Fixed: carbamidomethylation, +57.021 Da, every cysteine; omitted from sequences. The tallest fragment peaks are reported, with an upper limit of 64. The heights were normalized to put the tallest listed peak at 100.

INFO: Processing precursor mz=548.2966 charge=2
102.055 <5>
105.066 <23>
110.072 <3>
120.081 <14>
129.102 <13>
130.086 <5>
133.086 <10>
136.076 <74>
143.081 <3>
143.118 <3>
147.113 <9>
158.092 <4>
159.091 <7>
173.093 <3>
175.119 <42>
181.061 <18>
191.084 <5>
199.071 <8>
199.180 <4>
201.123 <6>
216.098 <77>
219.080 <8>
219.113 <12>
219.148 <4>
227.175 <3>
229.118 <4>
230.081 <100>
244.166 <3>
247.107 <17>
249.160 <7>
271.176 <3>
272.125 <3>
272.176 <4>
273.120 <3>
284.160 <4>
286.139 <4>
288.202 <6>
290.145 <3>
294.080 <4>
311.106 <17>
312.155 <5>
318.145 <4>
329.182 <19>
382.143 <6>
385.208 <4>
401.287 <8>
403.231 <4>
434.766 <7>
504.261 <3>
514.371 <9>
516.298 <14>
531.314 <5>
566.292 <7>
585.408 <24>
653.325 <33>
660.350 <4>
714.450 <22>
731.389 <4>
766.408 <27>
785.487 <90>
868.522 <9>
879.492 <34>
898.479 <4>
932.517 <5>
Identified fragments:
m/z 175.119: y(1)
m/z 288.202: y(2)
m/z 401.287: y(3)
m/z 514.371: y(4)
m/z 585.408: y(5)
m/z 714.450: y(6)
m/z 785.487: y(7)
m/z 932.517: y(8)
m/z 311.106: b(2)
m/z 382.143: b(3)
m/z 158.092: y(1)-NH3
m/z 271.176: y(2)-NH3
m/z 868.522: y(8)-CH4SO
m/z 247.107: b(2)-CH4SO
m/z 318.145: b(3)-CH4SO
m/z 516.298: p-CH4SO++
m/z 272.125: internal AEA
m/z 385.208: internal AEAL
m/z 102.055: immonium E
m/z 136.076: immonium Y
Proposed peptide: YM(+15.99)AEALLLR
Probability: 0.99
Chemical formula: C49H82N12O14S
Precursor mass error: -0.7 ppm
Share of listed intensity explained: 41%
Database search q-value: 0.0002
Neutral mass: 1094.579 Da
Order not fixed by the main ion series: none

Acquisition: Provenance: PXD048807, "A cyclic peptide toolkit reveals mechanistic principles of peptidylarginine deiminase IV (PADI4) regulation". Species sampled: Mus musculus. Recorded for this sample: strain: E14 mouse embryonic stem cells; material: cell lysate; genotype: stable expression of human PADI4; extract: cyclic peptide pull-down. The digest was prepared with trypsin. Measured on Q Exactive (HCD).